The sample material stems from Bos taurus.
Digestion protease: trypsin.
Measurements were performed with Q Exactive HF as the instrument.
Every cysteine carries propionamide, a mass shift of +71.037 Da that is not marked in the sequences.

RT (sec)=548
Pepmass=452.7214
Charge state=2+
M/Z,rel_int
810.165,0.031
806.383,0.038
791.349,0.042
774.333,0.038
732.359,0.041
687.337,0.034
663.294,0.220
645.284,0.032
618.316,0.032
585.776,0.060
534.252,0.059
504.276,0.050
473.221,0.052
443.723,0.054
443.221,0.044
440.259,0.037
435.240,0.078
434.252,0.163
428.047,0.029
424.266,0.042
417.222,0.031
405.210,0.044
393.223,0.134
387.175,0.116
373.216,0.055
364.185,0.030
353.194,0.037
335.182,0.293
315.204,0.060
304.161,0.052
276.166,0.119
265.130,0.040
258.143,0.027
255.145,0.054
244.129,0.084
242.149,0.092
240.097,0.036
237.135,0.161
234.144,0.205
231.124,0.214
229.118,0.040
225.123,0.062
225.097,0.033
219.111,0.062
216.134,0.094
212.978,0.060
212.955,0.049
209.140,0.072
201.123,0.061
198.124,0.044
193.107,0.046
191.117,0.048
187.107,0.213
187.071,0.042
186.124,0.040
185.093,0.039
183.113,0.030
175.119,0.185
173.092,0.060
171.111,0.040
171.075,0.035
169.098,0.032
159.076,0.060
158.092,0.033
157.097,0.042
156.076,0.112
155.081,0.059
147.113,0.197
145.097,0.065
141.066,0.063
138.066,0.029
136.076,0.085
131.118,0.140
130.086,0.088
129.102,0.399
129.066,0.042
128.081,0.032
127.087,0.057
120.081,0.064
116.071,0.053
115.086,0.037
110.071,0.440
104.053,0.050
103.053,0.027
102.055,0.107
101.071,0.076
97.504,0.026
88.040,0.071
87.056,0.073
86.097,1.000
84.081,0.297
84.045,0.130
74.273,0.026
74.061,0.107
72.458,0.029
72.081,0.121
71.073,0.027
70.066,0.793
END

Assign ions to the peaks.
175.119 = y1, 276.166 = y2, 405.210 = y3, 534.252 = y4, 663.294 = y5, 791.349 = y6, 242.149 = b2, 158.092 = y1-NH3, 645.284 = y5-H2O, 774.333 = y6-NH3, 387.175 = y6-H2O(2+), 225.123 = b2-NH3, 443.723 = prec-H2O(2+), 74.061 = T immonium, 84.045 = E-H2O immonium, 86.097 = L/I immonium, 101.071 = Q immonium, 102.055 = E immonium

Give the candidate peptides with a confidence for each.
IQEEETR
Posterior probability: 99%

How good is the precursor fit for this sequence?
The deviation from the calculated m/z of 452.7222 is -1.7 ppm.

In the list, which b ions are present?
b2.